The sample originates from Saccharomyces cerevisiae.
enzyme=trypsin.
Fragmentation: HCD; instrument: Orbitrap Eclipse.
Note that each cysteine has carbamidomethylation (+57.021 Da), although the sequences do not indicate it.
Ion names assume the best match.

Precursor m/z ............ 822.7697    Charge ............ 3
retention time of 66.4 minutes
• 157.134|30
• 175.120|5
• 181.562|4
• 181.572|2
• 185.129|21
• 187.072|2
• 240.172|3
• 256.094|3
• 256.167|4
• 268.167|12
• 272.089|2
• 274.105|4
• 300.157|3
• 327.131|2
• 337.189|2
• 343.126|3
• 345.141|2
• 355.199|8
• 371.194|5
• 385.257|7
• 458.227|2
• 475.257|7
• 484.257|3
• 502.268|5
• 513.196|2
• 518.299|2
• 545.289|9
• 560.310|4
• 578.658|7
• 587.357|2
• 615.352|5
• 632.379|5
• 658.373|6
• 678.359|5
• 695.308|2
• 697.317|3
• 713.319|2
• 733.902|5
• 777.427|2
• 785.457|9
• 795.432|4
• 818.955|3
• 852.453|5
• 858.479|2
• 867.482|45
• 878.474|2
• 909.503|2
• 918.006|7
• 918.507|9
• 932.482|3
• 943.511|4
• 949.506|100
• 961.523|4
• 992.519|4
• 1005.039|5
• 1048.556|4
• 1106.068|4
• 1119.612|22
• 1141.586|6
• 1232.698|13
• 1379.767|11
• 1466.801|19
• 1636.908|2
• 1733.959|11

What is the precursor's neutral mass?
2465.287 Da. Working: subtract the proton mass 1.00728 from the m/z, then multiply by 3.

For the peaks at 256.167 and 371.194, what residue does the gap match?
Gap 115.027: aspartate (D), residue mass 115.027.

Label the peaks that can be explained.
949.51 -> y8, 867.48 -> y14++, 157.13 -> a2, 1119.61 -> y9, 185.13 -> b2, 1466.80 -> y12, 1232.70 -> y10, 268.17 -> internal-PK(ac), 1733.96 -> y14, 1379.77 -> y11, 545.29 -> y4, 918.51 -> y15++ iso1, 785.46 -> internal-PK(ac)SFLK(ac), 355.20 -> internal-PK(ac)S, 475.26 -> y8++, 385.26 -> y3, 918.01 -> y15++, 658.37 -> y5, 1141.59 -> y20++, 615.35 -> internal-PK(ac)SFL, 733.90 -> y12++, 502.27 -> internal-PK(ac)SF, 371.19 -> b4, 852.45 -> y7, 175.12 -> y1, 1005.04 -> y17++, 256.17 -> b3, 274.11 -> internal-ADS, 1048.56 -> y18++, 1106.07 -> y19++, 795.43 -> y6, 560.31 -> y9++, 300.16 -> internal-LAD, 818.96 -> y13++, 240.17 -> internal-PK(ac)-CO, 256.09 -> internal-ADS-H2O, 484.26 -> internal-ICPL, 932.48 -> y8-NH3, 518.30 -> internal-K(ac)SFL, 1636.91 -> y13, 858.48 -> y14-H2O++, 187.07 -> internal-AD, 337.19 -> internal-PK(ac)S-H2O, 458.23 -> b5

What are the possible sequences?
1. ALADSSSTPK(ac)SFLK(ac)PGHICPLR (prob. 0.90)